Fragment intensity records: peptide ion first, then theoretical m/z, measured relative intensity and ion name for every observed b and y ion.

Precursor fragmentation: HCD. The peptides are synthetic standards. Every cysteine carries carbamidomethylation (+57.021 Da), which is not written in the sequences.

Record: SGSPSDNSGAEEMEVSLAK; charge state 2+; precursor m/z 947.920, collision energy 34
(145.061, 12.8) = b2
(147.113, 35.7) = y1
(218.150, 61.1) = y2
(232.093, 10.9) = b3
(331.234, 28.4) = y3
(416.178, 10.4) = b5
(418.266, 100.0) = y4
(517.334, 38.9) = y5
(646.377, 23.5) = y6
(777.417, 37.8) = y7
(832.378, 26.7) = y16 2+
(906.460, 35.4) = y8
(1035.503, 41.0) = y9
(1106.540, 28.6) = y10
(1163.561, 83.1) = y11
(1250.593, 56.5) = y12
(1364.636, 46.8) = y13
(1479.663, 17.6) = y14
(1566.695, 22.9) = y15

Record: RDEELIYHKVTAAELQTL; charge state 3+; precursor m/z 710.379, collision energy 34
(132.102, 74.0) = y1
(233.150, 100.0) = y2
(272.135, 13.0) = b2
(361.208, 4.0) = y3
(401.178, 11.0) = b3
(528.759, 20.0) = b8 2+
(530.221, 34.0) = b4
(592.807, 57.0) = b9 2+
(642.341, 44.0) = b10 2+
(643.305, 49.0) = b5
(692.865, 20.0) = b11 2+
(728.383, 56.0) = b12 2+
(756.389, 74.0) = b6
(763.902, 36.0) = b13 2+
(828.423, 66.0) = b14 2+
(884.965, 21.0) = b15 2+
(919.452, 72.0) = b7
(948.994, 7.0) = b16 2+
(1056.511, 73.0) = b8
(1184.606, 13.0) = b9

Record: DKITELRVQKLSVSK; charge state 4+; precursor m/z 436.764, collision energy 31
(147.113, 3.0) = y1
(234.145, 10.0) = y2
(244.129, 18.0) = b2
(331.216, 3.0) = y6 2+
(333.213, 3.0) = y3
(350.697, 2.0) = b6 2+
(357.213, 4.0) = b3
(386.584, 6.0) = y10 3+
(420.245, 17.0) = y4
(442.270, 2.0) = b11 3+
(458.261, 5.0) = b4
(463.280, 7.0) = y12 3+
(500.975, 5.0) = y13 3+
(533.329, 100.0) = y5
(542.311, 2.0) = b9 2+
(579.372, 6.0) = y10 2+
(587.304, 5.0) = b5
(606.359, 2.0) = b10 2+
(643.893, 9.0) = y11 2+
(661.424, 43.0) = y6
(694.417, 17.0) = y12 2+
(700.388, 4.0) = b6

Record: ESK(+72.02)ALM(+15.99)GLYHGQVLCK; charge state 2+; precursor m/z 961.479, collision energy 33
(147.113, 51.3) = y1
(417.198, 100.0) = b3
(488.235, 48.9) = b4
(601.319, 18.8) = b5
(1502.731, 12.7) = b13
(1615.815, 11.3) = b14

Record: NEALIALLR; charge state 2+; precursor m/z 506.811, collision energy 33
(175.119, 25.1) = y1
(244.093, 66.3) = b2
(288.203, 7.6) = y2
(315.130, 51.6) = b3
(401.287, 10.7) = y3
(428.214, 6.0) = b4
(472.324, 61.5) = y4
(585.408, 80.5) = y5
(698.492, 65.8) = y6
(769.529, 100.0) = y7
(898.572, 4.5) = y8

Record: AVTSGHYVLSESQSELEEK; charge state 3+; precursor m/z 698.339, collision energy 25
(147.113, 8.0) = y1
(171.113, 39.0) = b2
(272.160, 7.0) = b3
(276.155, 18.0) = y2
(358.672, 1.0) = b7 2+
(405.198, 17.0) = y3
(408.206, 6.0) = b8 2+
(431.711, 6.0) = y7 2+
(464.748, 8.0) = b9 2+
(475.227, 15.0) = y8 2+
(508.264, 8.0) = b10 2+
(518.282, 20.0) = y4
(539.749, 2.0) = y9 2+
(553.273, 4.0) = b6
(572.785, 8.0) = b11 2+
(583.265, 7.0) = y10 2+
(616.301, 10.0) = b12 2+
(639.807, 4.0) = y11 2+
(647.325, 23.0) = y5
(680.331, 6.0) = b13 2+
(689.341, 1.0) = y12 2+
(716.336, 15.0) = b7
(723.847, 7.0) = b14 2+
(734.357, 95.0) = y6
(788.368, 2.0) = b15 2+
(815.405, 47.0) = b8
(839.402, 3.0) = y14 2+
(844.910, 2.0) = b16 2+
(862.415, 33.0) = y7
(867.913, 4.0) = y15 2+
(911.429, 10.0) = y16 2+
(928.489, 50.0) = b9
(949.447, 66.0) = y8
(961.953, 100.0) = y17 2+
(1011.487, 2.0) = y18 2+
(1015.521, 16.0) = b10
(1078.490, 18.0) = y9
(1144.563, 20.0) = b11
(1165.522, 29.0) = y10
(1231.595, 6.0) = b12
(1278.606, 11.0) = y11
(1359.654, 2.0) = b13
(1377.674, 3.0) = y12
(1540.738, 2.0) = y13

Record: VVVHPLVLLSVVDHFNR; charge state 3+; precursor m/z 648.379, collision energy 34
(175.119, 28.8) = y1
(199.144, 37.2) = b2
(287.148, 18.1) = y4 2+
(289.162, 9.6) = y2
(298.213, 4.2) = b3
(323.208, 4.1) = b6 2+
(344.662, 10.2) = y5 2+
(372.742, 2.6) = b7 2+
(394.196, 13.9) = y6 2+
(435.271, 35.1) = b4
(436.230, 27.2) = y3
(443.730, 6.5) = y7 2+
(487.246, 9.9) = y8 2+
(532.324, 2.0) = b5
(543.788, 4.6) = y9 2+
(573.289, 100.0) = y4
(600.330, 4.2) = y10 2+
(645.408, 15.6) = b6
(688.316, 63.4) = y5
(706.406, 2.8) = y12 2+
(744.477, 49.1) = b7
(754.933, 23.1) = y13 2+
(787.385, 63.5) = y6
(823.462, 4.8) = y14 2+
(857.561, 37.7) = b8
(886.453, 23.8) = y7
(970.645, 8.7) = b9
(973.485, 77.5) = y8
(1057.677, 9.6) = b10
(1086.569, 44.7) = y9
(1199.653, 29.5) = y10
(1298.722, 17.5) = y11
(1370.841, 2.2) = b13
(1411.806, 5.0) = y12
(1508.858, 10.7) = y13

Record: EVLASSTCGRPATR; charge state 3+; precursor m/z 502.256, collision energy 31
(175.119, 6.0) = y1
(229.118, 16.0) = b2
(329.193, 2.0) = y6 2+
(342.202, 2.0) = b3
(409.208, 1.0) = y7 2+
(444.257, 4.0) = y4
(459.732, 6.0) = y8 2+
(503.248, 24.0) = y9 2+
(546.764, 92.0) = y10 2+
(582.283, 100.0) = y11 2+
(638.825, 79.0) = y12 2+
(688.351, 13.0) = b7

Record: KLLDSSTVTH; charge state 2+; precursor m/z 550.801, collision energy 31
(156.077, 100.0) = y1
(242.186, 12.5) = b2
(257.124, 67.0) = y2
(355.270, 9.1) = b3
(356.193, 11.4) = y3
(457.241, 6.8) = y4
(470.297, 10.2) = b4
(544.273, 6.8) = y5
(631.305, 34.1) = y6
(745.409, 9.1) = b7
(746.332, 38.7) = y7
(844.477, 14.8) = b8
(859.416, 93.2) = y8
(945.525, 18.2) = b9
(972.500, 42.1) = y9